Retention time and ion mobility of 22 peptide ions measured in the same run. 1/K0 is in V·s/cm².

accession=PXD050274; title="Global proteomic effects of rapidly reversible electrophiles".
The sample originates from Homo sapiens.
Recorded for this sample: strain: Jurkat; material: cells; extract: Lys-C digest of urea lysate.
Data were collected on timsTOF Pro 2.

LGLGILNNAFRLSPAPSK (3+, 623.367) RT 41.9 min; 1/K0 = 0.846
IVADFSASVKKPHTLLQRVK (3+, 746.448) RT 25.8 min; 1/K0 = 0.995
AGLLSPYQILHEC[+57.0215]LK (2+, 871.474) RT 40.4 min; 1/K0 = 1.167
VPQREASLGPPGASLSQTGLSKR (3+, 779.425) RT 42.3 min; 1/K0 = 1.048
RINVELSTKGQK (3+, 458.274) RT 18.4 min; 1/K0 = 0.797
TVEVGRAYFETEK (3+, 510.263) RT 25.8 min; 1/K0 = 0.820
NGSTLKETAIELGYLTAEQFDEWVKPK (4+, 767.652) RT 51.1 min; 1/K0 = 0.992
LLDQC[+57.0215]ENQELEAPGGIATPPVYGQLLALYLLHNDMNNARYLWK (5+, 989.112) RT 53.9 min; 1/K0 = 1.133
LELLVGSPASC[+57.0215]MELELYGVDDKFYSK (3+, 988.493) RT 46.6 min; 1/K0 = 1.151
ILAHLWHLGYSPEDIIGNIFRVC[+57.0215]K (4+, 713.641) RT 47.8 min; 1/K0 = 1.005
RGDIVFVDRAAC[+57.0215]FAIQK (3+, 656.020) RT 33.1 min; 1/K0 = 0.969
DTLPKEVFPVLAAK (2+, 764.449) RT 37.0 min; 1/K0 = 1.047
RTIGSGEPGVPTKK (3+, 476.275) RT 15.8 min; 1/K0 = 0.804
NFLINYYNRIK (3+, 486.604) RT 34.2 min; 1/K0 = 0.789
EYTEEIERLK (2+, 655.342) RT 25.6 min; 1/K0 = 0.984
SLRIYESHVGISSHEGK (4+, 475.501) RT 21.8 min; 1/K0 = 0.771
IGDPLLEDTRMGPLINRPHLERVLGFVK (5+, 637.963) RT 40.0 min; 1/K0 = 0.905
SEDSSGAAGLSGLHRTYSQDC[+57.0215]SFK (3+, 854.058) RT 25.3 min; 1/K0 = 1.053
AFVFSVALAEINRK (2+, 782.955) RT 41.3 min; 1/K0 = 1.120
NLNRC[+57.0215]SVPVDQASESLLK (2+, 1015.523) RT 29.4 min; 1/K0 = 1.171
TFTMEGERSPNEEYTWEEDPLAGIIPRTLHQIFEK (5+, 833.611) RT 50.1 min; 1/K0 = 1.027
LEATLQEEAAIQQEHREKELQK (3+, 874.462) RT 23.9 min; 1/K0 = 1.077